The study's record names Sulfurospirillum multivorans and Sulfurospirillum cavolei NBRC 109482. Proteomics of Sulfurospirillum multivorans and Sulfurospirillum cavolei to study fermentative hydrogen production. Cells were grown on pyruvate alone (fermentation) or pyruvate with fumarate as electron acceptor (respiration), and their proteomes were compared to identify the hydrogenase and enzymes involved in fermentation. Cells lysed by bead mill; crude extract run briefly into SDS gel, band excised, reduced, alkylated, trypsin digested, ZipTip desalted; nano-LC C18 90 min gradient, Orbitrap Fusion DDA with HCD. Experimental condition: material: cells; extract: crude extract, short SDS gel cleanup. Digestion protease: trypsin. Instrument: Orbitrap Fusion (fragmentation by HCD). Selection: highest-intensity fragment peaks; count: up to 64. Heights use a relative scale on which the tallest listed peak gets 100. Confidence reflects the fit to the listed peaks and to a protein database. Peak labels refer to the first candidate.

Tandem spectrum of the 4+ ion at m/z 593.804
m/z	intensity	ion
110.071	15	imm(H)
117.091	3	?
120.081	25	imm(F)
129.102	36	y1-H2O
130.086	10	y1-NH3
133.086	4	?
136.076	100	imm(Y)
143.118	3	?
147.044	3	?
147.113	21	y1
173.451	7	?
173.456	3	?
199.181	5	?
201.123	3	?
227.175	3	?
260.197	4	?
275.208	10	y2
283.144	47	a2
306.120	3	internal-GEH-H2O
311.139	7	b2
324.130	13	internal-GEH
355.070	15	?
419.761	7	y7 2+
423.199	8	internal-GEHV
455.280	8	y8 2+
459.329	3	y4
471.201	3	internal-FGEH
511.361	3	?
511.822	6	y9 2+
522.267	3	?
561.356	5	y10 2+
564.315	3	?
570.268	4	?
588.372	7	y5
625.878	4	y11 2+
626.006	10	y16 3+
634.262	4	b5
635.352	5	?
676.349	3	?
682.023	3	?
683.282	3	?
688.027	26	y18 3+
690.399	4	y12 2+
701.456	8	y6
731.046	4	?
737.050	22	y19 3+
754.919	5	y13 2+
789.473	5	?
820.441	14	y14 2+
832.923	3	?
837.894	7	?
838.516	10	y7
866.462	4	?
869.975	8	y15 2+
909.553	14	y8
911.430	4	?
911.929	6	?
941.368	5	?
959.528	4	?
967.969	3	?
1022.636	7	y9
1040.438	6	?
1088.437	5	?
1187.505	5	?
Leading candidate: YFGEHVMEEEVIAHIEAIKK
How sure: secure
Other candidates: none
Elemental formula: C108H166N26O32S
Calculated monoisotopic mass: 2371.1882 Da
Explained intensity: 77%
Bonds covered: 17 of 19
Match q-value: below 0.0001
From protein: Uncharacterized protein (SMUL_1627, A0AA86DZU4)
Protein positions: 396-415
Organism: Sulfurospirillum multivorans
Residues whose order the peaks leave open: G3-E4, A17-I18